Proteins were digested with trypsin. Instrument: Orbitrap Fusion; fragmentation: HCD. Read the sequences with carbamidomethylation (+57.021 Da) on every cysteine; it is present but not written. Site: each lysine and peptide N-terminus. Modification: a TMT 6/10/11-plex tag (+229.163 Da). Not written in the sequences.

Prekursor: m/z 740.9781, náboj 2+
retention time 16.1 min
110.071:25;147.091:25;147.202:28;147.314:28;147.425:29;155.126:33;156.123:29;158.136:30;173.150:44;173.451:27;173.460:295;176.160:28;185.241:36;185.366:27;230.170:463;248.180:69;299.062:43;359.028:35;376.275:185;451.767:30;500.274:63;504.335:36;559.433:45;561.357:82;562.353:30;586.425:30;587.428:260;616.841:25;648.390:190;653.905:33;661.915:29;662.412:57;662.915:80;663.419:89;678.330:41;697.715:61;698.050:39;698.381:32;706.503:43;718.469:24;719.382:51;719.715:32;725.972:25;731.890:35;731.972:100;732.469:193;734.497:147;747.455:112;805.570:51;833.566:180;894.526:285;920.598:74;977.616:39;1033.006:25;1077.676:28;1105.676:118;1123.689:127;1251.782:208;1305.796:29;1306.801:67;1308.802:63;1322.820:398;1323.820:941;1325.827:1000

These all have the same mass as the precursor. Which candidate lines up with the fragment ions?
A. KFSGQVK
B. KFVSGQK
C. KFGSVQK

B, i.e. KFVSGQK. How many b and y ions does each candidate match? 6 for A, 12 for B and 8 for C.

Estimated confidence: firm
Peak identities:
- y1, 376.275
- y2, 504.335
- y3, 561.357
- y4, 648.390
- y5, 747.455
- y6, 894.526
- b1, 587.428
- b2, 734.497
- b3, 833.566
- b4, 920.598
- b5, 977.616
- b6, 1105.676
- a1, 559.433
- a2, 706.503
- a3, 805.570
- a6, 1077.676
- prec-H2O^2, 731.972
- prec-NH3^2, 732.469
- cleaved tag, 230.170